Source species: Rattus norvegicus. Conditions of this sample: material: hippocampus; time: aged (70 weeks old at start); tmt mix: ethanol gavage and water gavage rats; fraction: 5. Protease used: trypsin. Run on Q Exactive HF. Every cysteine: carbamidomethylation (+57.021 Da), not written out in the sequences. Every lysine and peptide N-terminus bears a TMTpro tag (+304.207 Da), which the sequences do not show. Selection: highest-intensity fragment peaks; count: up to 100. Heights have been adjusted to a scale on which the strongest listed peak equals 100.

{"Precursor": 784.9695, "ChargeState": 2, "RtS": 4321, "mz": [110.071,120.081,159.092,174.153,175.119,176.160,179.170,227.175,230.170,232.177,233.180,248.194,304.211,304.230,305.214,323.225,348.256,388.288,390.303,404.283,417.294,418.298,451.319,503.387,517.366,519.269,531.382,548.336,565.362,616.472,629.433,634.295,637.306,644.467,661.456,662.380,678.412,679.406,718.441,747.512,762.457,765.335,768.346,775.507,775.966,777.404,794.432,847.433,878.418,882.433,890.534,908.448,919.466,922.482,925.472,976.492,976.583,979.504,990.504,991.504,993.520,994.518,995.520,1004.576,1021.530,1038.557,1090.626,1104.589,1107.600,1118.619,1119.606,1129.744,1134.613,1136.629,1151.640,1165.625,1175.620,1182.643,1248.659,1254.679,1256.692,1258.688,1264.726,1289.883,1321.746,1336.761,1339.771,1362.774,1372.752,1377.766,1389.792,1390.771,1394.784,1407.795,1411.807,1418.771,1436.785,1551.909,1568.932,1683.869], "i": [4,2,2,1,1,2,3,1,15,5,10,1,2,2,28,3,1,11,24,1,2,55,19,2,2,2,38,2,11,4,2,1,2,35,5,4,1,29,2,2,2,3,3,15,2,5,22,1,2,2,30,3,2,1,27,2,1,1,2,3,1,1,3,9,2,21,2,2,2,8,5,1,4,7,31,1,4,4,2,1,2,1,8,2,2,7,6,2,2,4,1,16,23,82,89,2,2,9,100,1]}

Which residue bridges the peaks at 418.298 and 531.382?
The match is leucine or isoleucine (L/I): gap 113.084, residue mass 113.084.

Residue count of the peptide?
Length: 8 residues.

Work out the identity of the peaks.
451.32 -> y1, 565.36 -> y2, 679.41 -> y3, 794.43 -> y4, 925.47 -> y5, 1038.56 -> y6, 1151.64 -> y7, 418.30 -> b1, 531.38 -> b2, 644.47 -> b3, 775.51 -> b4, 890.53 -> b5, 1004.58 -> b6, 1118.62 -> b7, 548.34 -> y2-NH3, 662.38 -> y3-NH3, 777.40 -> y4-NH3, 908.45 -> y5-NH3, 1021.53 -> y6-NH3, 1134.61 -> y7-NH3, 390.30 -> a1, 503.39 -> a2, 616.47 -> a3, 747.51 -> a4, 976.58 -> a6, 1090.63 -> a7, 775.97 -> precursor-H2O++, 1568.93 -> precursor, 227.18 -> internal LL, 305.21 -> whole tag

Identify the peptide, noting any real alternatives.
ILLMDNNK - 99%

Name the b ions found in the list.
b1, b2, b3, b4, b5, b6 and b7.

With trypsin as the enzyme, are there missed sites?
Missed cleavages: none.